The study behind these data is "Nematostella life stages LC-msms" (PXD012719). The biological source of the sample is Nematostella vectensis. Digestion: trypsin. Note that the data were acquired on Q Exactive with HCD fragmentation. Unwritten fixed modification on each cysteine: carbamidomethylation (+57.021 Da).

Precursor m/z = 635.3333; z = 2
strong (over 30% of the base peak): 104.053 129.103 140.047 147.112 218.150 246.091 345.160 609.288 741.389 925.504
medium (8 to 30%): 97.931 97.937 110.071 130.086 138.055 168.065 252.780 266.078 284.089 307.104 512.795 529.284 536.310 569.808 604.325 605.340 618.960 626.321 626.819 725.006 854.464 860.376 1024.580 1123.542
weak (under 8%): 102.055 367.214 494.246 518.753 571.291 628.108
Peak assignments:
ion	m/z
E immonium	102.055
M immonium	104.053
H immonium	110.071
y(1)-H2O	129.103
y(1)-NH3	130.086
y(1)	147.112
y(2)	218.150
b(2)	246.091
b(3)	345.160
y(9)²⁺	512.795
b(5)	529.284
y(10)²⁺	569.808
y(5)	604.325
prec-H2O²⁺	626.321
prec-NH3²⁺	626.819
y(6)	741.389
y(7)	854.464
y(8)	925.504
y(9)	1024.580
b(10)	1123.542
Sequences that fit:
1. MNVALHKEEAK (confidence 99%)
Modified residues: none
Elemental formula: C54H92N16O17S
Calculated mass: 1268.6547 Da
Explained intensity: 67%
Cleavages seen: 8 of 10
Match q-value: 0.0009
Source protein: DUF3456 domain-containing protein (NEMVEDRAFT_v1g240423, A7RSQ2)
Organism: Nematostella vectensis
Cleavage: one end was not made by the enzyme
Order taken from the database: K7-E9